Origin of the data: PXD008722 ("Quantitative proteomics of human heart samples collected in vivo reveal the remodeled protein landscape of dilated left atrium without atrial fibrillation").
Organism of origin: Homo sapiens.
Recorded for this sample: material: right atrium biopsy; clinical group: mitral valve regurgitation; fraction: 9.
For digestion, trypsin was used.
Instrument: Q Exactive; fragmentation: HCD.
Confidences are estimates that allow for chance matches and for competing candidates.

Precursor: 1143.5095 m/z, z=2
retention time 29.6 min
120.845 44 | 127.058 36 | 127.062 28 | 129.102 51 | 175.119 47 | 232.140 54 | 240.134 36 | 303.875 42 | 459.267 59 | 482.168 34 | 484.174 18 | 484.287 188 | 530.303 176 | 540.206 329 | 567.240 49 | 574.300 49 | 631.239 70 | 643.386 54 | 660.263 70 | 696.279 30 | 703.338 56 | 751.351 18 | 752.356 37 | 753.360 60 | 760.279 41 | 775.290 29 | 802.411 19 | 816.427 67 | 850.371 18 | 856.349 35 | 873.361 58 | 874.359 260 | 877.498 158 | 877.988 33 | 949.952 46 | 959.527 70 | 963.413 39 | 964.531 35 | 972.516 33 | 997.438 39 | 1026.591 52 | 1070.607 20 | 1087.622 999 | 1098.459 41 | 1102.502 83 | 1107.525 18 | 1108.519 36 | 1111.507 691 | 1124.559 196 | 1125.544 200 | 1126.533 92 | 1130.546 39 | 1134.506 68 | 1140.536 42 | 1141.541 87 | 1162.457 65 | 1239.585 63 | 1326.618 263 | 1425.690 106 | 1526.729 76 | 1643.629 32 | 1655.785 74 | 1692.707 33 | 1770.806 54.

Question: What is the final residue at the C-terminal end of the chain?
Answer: Arginine [R].

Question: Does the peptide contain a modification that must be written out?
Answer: Yes, this peptide has cyclisation to pyroglutamate on the N-terminus, oxidation on M2 and carbamidomethylation on C11.

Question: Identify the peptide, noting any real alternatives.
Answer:
1) [Gln->pyro-Glu]-QM[Oxidation]EKDETVSDC[Carbamidomethyl]SPHIANIGR (very high)

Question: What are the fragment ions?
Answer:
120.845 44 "none" | 127.058 36 "none" | 127.062 28 "none" | 129.102 51 "none" | 175.119 47 "y1" | 232.140 54 "y2" | 240.134 36 "none" | 303.875 42 "none" | 459.267 59 "y4" | 482.168 34 "none" | 484.174 18 "none" | 484.287 188 "none" | 530.303 176 "y5" | 540.206 329 "none" | 567.240 49 "b5-CH4SO" | 574.300 49 "none" | 631.239 70 "b5" | 643.386 54 "y6" | 660.263 70 "none" | 696.279 30 "b6-CH4SO" | 703.338 56 "none" | 751.351 18 "none" | 752.356 37 "none" | 753.360 60 "none" | 760.279 41 "b6" | 775.290 29 "none" | 802.411 19 "none" | 816.427 67 "none" | 850.371 18 "none" | 856.349 35 "none" | 873.361 58 "none" | 874.359 260 "none" | 877.498 158 "y8" | 877.988 33 "none" | 949.952 46 "y17++" | 959.527 70 "none" | 963.413 39 "none" | 964.531 35 "y9" | 972.516 33 "none" | 997.438 39 "none" | 1026.591 52 "none" | 1070.607 20 "none" | 1087.622 999 "none" | 1098.459 41 "b10-CH4SO" | 1102.502 83 "none" | 1107.525 18 "y10-NH3" | 1108.519 36 "none" | 1111.507 691 "p-CH4SO++" | 1124.559 196 "y10" | 1125.544 200 "none" | 1126.533 92 "none" | 1130.546 39 "none" | 1134.506 68 "p-H2O++" | 1140.536 42 "none" | 1141.541 87 "none" | 1162.457 65 "b10" | 1239.585 63 "y11" | 1326.618 263 "y12" | 1425.690 106 "y13" | 1526.729 76 "y14" | 1643.629 32 "b14" | 1655.785 74 "y15" | 1692.707 33 "b15-CH4SO" | 1770.806 54 "y16".